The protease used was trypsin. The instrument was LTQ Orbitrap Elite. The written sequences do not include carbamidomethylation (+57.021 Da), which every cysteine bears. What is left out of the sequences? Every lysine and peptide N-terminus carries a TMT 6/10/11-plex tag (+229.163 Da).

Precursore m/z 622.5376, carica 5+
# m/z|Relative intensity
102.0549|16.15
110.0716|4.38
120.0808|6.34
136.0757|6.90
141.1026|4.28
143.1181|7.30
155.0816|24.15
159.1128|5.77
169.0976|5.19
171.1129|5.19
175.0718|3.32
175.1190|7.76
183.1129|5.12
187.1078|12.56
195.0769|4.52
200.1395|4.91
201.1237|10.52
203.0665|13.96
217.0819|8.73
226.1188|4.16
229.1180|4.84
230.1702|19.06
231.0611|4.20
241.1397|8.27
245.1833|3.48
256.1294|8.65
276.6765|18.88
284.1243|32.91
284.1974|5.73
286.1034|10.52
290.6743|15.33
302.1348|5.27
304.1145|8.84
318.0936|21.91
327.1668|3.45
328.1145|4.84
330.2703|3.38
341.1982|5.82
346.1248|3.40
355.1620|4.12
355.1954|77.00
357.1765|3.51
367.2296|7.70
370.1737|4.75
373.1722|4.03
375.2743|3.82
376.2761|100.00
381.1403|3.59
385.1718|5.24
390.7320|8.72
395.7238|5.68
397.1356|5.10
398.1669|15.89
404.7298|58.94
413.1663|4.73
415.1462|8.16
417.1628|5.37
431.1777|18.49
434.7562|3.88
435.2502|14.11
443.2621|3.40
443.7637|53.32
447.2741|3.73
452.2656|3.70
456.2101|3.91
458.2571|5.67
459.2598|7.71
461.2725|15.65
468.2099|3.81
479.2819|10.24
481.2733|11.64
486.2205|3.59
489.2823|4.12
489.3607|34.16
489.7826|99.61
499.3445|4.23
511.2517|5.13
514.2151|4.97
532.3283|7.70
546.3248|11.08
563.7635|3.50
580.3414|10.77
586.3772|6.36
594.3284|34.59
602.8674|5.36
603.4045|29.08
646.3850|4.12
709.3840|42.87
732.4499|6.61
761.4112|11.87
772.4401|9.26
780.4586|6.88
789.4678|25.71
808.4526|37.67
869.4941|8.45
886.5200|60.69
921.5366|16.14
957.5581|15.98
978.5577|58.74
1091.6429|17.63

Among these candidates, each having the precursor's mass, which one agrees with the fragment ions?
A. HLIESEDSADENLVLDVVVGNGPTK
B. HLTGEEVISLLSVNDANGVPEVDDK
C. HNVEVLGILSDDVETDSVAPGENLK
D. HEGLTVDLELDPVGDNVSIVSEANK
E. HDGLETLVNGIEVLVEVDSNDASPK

Best fit: C

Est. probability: 99%
Peaks accounted for: {"102.0549": "E immonium", "110.0716": "H immonium", "141.1026": "internal AP-CO", "143.1181": "internal LG-CO", "155.0816": "internal PG", "159.1128": "internal SV-CO", "169.0976": "internal AP", "171.1129": "internal LG", "175.0718": "internal SD-CO", "183.1129": "internal LS-H2O", "187.1078": "internal SV", "201.1237": "internal LS", "203.0665": "internal SD", "217.0819": "internal TD", "226.1188": "internal APG", "229.1180": "internal VE", "230.1702": "cleaved tag", "231.0611": "internal DD", "241.1397": "b2^2", "245.1833": "y2^2", "284.1243": "internal PGE", "284.1974": "internal LGI", "286.1034": "internal TDS-H2O", "290.6743": "b3^2", "302.1348": "internal DSV", "304.1145": "internal TDS", "318.0936": "internal SDD", "328.1145": "internal ETD-H2O", "346.1248": "internal ETD", "355.1620": "internal APGE", "355.1954": "b4^2", "357.1765": "internal ENL", "367.2296": "b1", "373.1722": "internal DSVA", "376.2761": "y1", "395.7238": "b5-H2O^2", "398.1669": "internal PGEN", "404.7298": "b5^2", "417.1628": "internal SDDV", "431.1777": "internal LSDD", "434.7562": "y6-H2O^2", "435.2502": "y6-NH3^2", "443.7637": "y6^2", "452.2656": "b6-H2O^2", "461.2725": "b6^2", "479.2819": "y7^2", "481.2733": "b2", "489.3607": "y2", "489.7826": "b7^2", "511.2517": "internal PGENL", "546.3248": "b8^2", "580.3414": "b3", "586.3772": "y3-NH3", "602.8674": "b9^2", "603.4045": "y3", "646.3850": "b10^2", "709.3840": "b4", "732.4499": "y4", "761.4112": "b12^2", "772.4401": "y5-NH3", "780.4586": "a5", "789.4678": "y5", "808.4526": "b5", "869.4941": "y6-NH3", "886.5200": "y6", "921.5366": "b6", "957.5581": "y7", "978.5577": "b7", "1091.6429": "b8"}